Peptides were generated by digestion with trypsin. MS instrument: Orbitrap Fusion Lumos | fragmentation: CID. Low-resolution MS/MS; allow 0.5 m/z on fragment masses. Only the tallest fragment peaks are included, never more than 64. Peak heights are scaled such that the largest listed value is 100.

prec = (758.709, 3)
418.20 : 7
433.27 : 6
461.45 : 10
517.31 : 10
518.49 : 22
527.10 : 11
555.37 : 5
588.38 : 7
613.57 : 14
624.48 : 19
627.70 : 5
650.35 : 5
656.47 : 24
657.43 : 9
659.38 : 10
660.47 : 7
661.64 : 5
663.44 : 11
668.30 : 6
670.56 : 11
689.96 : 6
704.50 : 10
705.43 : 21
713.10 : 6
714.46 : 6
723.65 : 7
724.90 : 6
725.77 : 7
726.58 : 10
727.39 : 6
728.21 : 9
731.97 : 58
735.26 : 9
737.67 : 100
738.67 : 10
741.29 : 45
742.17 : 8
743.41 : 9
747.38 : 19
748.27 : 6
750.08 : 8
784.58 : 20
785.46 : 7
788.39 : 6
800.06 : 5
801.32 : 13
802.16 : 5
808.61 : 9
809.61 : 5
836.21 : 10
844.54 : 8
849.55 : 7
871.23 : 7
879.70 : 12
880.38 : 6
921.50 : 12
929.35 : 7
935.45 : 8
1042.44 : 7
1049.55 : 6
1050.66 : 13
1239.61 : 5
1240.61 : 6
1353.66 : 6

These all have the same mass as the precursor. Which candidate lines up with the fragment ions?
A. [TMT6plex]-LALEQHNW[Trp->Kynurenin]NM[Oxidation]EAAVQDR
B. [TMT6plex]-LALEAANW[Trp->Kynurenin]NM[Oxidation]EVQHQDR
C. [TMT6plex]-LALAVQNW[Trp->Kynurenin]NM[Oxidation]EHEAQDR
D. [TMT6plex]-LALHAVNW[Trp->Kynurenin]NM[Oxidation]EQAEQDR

Result: A, [TMT6plex]-LALEQHNW[Trp->Kynurenin]NM[Oxidation]EAAVQDR.

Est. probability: 90%
What each peak is: 418.20 [y3]; 461.45 [b6 2+]; 517.31 [y4]; 518.49 [b7 2+]; 588.38 [y5]; 613.57 [b8 2+]; 656.47 [b4]; 657.43 [b4 M+1]; 659.38 [y6]; 668.30 [y11-H2O 2+]; 670.56 [b9 2+]; 784.58 [b5]; 785.46 [b5 M+1]; 788.39 [y7]; 808.61 [b11 2+]; 879.70 [b13 2+]; 921.50 [b6]; 935.45 [y8]; 1049.55 [y9]; 1050.66 [b16 2+]; 1239.61 [y10]; 1353.66 [y11]